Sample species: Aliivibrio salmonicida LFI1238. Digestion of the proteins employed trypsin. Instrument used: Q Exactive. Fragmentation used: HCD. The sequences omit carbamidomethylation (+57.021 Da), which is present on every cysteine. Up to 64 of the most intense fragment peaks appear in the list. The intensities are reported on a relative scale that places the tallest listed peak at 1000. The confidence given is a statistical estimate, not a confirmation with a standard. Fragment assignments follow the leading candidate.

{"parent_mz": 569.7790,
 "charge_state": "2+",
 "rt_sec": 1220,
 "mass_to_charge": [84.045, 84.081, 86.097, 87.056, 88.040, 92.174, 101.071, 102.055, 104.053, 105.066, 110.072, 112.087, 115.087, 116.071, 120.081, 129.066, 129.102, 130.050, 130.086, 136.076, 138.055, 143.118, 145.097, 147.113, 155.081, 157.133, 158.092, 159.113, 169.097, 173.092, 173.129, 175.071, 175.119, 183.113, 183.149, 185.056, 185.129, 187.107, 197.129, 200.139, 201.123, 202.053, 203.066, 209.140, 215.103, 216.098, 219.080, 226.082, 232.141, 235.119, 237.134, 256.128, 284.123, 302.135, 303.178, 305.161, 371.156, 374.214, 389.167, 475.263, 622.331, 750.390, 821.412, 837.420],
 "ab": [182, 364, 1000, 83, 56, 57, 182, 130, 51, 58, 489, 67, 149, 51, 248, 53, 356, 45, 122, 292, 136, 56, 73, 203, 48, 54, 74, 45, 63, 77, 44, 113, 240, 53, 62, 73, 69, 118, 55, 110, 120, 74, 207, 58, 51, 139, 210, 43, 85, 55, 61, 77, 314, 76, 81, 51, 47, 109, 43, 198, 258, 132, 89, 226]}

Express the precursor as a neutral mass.
With 1.00728 as the proton mass, (m/z − 1.00728) × 2 = 1137.543 Da.

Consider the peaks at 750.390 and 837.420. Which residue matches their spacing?
A gap of 87.030 fits serine (S), residue mass 87.032.

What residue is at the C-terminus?
Arginine, R.

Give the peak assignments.
Q-NH3 immonium 84.045
a1 88.040
Q immonium 101.071
R-NH3 immonium 112.087
F immonium 120.081
y1-NH3 158.092
a2 175.071
y1 175.119
b2-H2O 185.056
b2 203.066
y2 232.141
b3-H2O 284.123
b3 302.135
y3 303.178
b4-H2O 371.156
y4 374.214
b4 389.167
y5 475.263
y6 622.331
y7 750.390
y8 837.420

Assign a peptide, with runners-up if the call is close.
1. DSVSQFTAAGR | 99%

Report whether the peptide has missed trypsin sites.
Missed sites: 0.